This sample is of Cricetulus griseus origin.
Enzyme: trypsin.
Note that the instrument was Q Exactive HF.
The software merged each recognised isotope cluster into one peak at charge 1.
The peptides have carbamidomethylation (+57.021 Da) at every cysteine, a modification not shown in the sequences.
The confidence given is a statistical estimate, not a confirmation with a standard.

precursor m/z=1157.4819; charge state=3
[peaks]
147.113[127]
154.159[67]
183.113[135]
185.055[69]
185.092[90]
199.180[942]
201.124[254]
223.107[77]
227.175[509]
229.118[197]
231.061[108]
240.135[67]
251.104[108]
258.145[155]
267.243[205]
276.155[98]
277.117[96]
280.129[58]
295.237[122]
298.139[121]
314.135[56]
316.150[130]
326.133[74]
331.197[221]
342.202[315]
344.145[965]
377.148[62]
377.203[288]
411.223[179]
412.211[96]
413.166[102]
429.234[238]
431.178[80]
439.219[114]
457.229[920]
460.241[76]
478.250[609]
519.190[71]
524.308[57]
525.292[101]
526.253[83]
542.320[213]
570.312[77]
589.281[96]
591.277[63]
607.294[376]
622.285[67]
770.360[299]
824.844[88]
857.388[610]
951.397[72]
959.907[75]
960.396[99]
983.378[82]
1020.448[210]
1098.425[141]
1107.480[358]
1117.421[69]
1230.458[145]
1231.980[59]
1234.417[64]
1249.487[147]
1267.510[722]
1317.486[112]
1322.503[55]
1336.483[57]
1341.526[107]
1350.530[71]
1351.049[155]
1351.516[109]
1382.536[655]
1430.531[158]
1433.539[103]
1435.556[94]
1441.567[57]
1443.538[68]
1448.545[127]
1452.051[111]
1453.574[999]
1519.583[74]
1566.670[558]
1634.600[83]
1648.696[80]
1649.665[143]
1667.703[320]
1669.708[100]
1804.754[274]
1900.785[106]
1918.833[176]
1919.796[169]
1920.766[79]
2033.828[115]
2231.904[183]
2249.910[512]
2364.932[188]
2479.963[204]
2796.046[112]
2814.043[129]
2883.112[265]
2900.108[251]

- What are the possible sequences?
  LLDDISNGYDDSEDGGHTLADCSYSYETTEK (confidence 99%)

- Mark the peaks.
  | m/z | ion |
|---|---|
| 147.113 | y1 |
| 276.155 | y2 |
| 377.203 | y3 |
| 478.250 | y4 |
| 607.294 | y5 |
| 770.360 | y6 |
| 857.388 | y7 |
| 1020.448 | y8 |
| 1107.480 | y9 |
| 1267.510 | y10 |
| 1382.536 | y11 |
| 1453.574 | y12 |
| 1566.670 | y13 |
| 1667.703 | y14 |
| 1804.754 | y15 |
| 959.907 | y17^2+ |
| 2033.828 | y18 |
| 2249.910 | y20 |
| 2364.932 | y21 |
| 2479.963 | y22 |
| 1350.530 | y24^2+ |
| 227.175 | b2 |
| 342.202 | b3 |
| 457.229 | b4 |
| 570.312 | b5 |
| 1351.049 | b25^2+ |
| 258.145 | y2-H2O |
| 460.241 | y4-H2O |
| 589.281 | y5-H2O |
| 1435.556 | y12-H2O |
| 1900.785 | y17-H2O |
| 951.397 | y17-NH3^2+ |
| 2231.904 | y20-H2O |
| 1231.980 | y22-NH3^2+ |
| 1341.526 | y24-H2O^2+ |
| 2883.112 | y26-H2O |
| 439.219 | b4-H2O |
| 199.180 | a2 |
| 429.234 | a4 |
| 542.320 | a5 |
| 183.113 | internal-IS-H2O |
| 201.124 | internal-IS |
| 223.107 | internal-SY-CO |
| 229.118 | internal-LD |
| 231.061 | internal-DD |
| 251.104 | internal-SY |
| 298.139 | internal-DIS-H2O |
| 316.150 | internal-DIS |
| 344.145 | internal-LDD |
| 431.178 | internal-DDIS |